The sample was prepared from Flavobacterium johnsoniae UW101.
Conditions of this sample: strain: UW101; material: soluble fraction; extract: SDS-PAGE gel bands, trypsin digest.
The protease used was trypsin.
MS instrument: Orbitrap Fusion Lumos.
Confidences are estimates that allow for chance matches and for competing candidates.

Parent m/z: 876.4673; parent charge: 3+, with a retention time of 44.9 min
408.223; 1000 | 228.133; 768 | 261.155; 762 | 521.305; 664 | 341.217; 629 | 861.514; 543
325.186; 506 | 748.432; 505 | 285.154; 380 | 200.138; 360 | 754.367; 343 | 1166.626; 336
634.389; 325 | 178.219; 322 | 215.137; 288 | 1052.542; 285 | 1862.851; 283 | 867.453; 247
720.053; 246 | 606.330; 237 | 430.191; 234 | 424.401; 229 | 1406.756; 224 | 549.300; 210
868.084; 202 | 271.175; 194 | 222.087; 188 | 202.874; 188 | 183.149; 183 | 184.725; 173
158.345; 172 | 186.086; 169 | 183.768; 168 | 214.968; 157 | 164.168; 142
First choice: GKDEPLNIQGITSENGLINIIFNK - high
Mods: none
Molecular formula: C116H191N31O38
Precursor error: -6.3 ppm
Explained intensity: 68%
Bond coverage: 10 of 23
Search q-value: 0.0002
Source protein: AsmA family protein (Fjoh_1716, A5FJ68)
Species: Flavobacterium johnsoniae
Observed mass: 2626.380 Da
Stretches of unproven order: G1-E4, P5-N7, Q9-G10, I11-L17, N23-K24
Fragment annotation: 186.086 -> internal-QG, 200.138 -> internal-LN-CO, 215.137 -> internal-IT, 228.133 -> internal-LN, 261.155 -> y2, 285.154 -> internal-NGL, 325.186 -> internal-PLN, 341.217 -> internal-LNI, 408.223 -> y3, 430.191 -> b4, 521.305 -> y4, 634.389 -> y5, 748.432 -> y6, 754.367 -> b7, 861.514 -> y7, 867.453 -> b8, 1052.542 -> b10